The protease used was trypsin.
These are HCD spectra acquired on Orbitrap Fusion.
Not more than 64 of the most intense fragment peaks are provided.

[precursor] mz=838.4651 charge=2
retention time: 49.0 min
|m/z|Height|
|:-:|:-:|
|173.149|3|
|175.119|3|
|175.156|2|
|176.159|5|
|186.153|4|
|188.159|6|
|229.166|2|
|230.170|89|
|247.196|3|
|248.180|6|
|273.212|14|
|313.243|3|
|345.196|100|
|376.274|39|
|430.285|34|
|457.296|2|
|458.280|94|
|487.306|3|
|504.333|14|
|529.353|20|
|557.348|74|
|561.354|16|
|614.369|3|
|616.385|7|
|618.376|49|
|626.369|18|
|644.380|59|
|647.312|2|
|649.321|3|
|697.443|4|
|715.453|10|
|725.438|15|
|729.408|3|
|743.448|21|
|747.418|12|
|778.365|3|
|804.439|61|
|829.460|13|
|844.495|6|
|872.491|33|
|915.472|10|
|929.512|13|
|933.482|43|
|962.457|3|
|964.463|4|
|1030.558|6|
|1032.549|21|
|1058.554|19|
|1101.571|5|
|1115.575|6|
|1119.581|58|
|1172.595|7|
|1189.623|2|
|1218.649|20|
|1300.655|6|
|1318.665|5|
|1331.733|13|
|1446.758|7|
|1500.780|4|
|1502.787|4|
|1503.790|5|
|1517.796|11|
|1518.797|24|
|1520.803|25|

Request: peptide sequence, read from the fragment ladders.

The precursor appears at m/z 838.4651 with charge 2+; its neutral mass is 1674.916 Da.

y ladder as read from the C-terminus, with water plus a proton (19.018) as the base:
y1 376.274: +357.256 = K(+229.16)
y2 504.333: +128.059 = Q
y3 561.354: +57.021 = G
y4 618.376: +57.022 = G
y5 747.418: +129.042 = E
y6 804.439: +57.021 = G
y7 933.482: +129.043 = E
y8 1032.549: +99.067 = V
y9 1119.581: +87.032 = S
y10 1218.649: +99.068 = V
y11 1331.733: +113.084 = L/I
Difference between MH+ and the last y ion: 344.19 = D with the terminal +229.16

b fragments, read from the N-terminus, starting with one proton (1.007):
b1 345.196: +344.189 = D with the terminal +229.16
b2 458.280: +113.084 = L/I
b3 557.348: +99.068 = V
b4 644.380: +87.032 = S
b5 743.448: +99.068 = V
b6 872.491: +129.043 = E
b7 929.512: +57.021 = G
b8 1058.554: +129.042 = E
b9 1115.575: +57.021 = G
b10 1172.595: +57.020 = G
b11 1300.655: +128.060 = Q
Taking water and the last b ion from MH+ leaves 357.26 = K(+229.16)

Peptide matched to the spectrum: (+229.16)-DLVSVEGEGGQK(+229.16), computed mass 1674.919 Da. Caveat: nothing in these steps tells L from I.

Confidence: confident, 99%
Peaks accounted for:
- 230.17: whole tag
- 345.20: b1
- 376.27: y1
- 430.29: a2
- 458.28: b2
- 487.31: y2-NH3
- 504.33: y2
- 529.35: a3
- 557.35: b3
- 561.35: y3
- 616.39: a4
- 618.38: y4
- 626.37: b4-H2O
- 644.38: b4
- 715.45: a5
- 725.44: b5-H2O
- 729.41: y5-H2O
- 743.45: b5
- 747.42: y5
- 804.44: y6
- 829.46: p-H2O^2
- 844.50: a6
- 872.49: b6
- 915.47: y7-H2O
- 929.51: b7
- 933.48: y7
- 1030.56: a8
- 1032.55: y8
- 1058.55: b8
- 1101.57: y9-H2O
- 1115.58: b9
- 1119.58: y9
- 1172.60: b10
- 1218.65: y10
- 1300.66: b11
- 1331.73: y11